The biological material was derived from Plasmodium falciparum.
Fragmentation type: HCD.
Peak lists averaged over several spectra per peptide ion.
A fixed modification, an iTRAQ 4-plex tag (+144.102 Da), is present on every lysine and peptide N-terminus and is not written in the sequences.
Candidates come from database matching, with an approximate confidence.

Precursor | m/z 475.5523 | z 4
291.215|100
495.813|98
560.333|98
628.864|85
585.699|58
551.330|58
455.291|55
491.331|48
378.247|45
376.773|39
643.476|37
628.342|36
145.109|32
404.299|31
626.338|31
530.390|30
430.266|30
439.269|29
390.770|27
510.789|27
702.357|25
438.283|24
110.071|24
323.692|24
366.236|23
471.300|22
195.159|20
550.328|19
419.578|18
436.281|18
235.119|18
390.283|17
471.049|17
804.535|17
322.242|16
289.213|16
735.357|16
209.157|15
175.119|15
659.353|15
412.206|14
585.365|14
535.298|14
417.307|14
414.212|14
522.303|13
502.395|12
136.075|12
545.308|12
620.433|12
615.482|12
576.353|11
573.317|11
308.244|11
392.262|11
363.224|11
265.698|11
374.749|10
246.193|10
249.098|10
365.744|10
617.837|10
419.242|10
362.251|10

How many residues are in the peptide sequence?
Its length is 11 residues.

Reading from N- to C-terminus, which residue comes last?
Lysine (K)

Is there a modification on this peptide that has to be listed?
No modification to report.

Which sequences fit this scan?
KILHEIEQGKK, secure, 99%

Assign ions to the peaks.
y1 = 291.215; y6++ = 495.813; y7++ = 560.333; y8++ = 628.864; y7-H2O++ = 551.330; b5++ = 455.291; b3 = 643.476; intact tag = 145.109; b2 = 530.390; y5-H2O++ = 430.266; y5++ = 439.269; b4++ = 390.770; immonium H = 110.071; y4-NH3++ = 366.236; parent-NH3++++ = 471.300; y8+++ = 419.578; parent-H2O++++ = 471.049; b3++ = 322.242; b1++ = 209.157; b1 = 417.307; a2 = 502.395; y3 = 620.433; a3 = 615.482; b7++ = 576.353; b2++ = 265.698; y4++ = 374.749